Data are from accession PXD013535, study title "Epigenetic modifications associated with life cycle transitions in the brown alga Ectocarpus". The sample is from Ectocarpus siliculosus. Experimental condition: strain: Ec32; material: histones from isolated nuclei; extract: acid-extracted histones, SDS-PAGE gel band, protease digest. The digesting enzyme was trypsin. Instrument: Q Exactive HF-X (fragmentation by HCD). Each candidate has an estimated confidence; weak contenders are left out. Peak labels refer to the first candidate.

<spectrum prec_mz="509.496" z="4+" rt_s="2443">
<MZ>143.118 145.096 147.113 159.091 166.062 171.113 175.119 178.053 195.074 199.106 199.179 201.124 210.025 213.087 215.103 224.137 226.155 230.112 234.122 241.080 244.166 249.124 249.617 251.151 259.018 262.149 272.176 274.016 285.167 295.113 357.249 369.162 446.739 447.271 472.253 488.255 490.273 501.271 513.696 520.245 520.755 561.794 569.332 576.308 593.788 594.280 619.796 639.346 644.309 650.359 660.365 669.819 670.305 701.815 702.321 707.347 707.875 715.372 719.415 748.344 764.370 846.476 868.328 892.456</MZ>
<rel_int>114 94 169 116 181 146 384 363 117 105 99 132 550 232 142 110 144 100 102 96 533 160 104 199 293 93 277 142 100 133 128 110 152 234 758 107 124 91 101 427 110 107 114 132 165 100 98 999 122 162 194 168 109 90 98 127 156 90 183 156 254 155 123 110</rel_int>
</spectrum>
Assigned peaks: {"y1 +R": 175.119, "y4 +SGK": 447.271, "y4 2+": 224.137, "y5 +E": 576.308, "y6 +M": 707.347, "y7 +G": 764.370, "y8 +K": 892.456, "y8 2+": 446.739, "y10 2+ +FM(ox)": 593.788, "y11 2+ +T": 644.309, "y12 2+ +D": 701.815, "b4": 520.245, "b6 +ID": 748.344, "y12 2+ iso1": 702.321}
Ranking:
1. KFEDIDTFM(ox)KGMESGKR, 0.99
Elemental formula: C87H139N23O29S2 | Intensity explained: 22% | From protein: Uncharacterized protein (Esi_0003_0221, D7FW46) | Position in protein: 72-88 | Measured neutral mass: 2033.955 Da | Order not shown by the fragments: K1-D4, F8-M9, S14-K16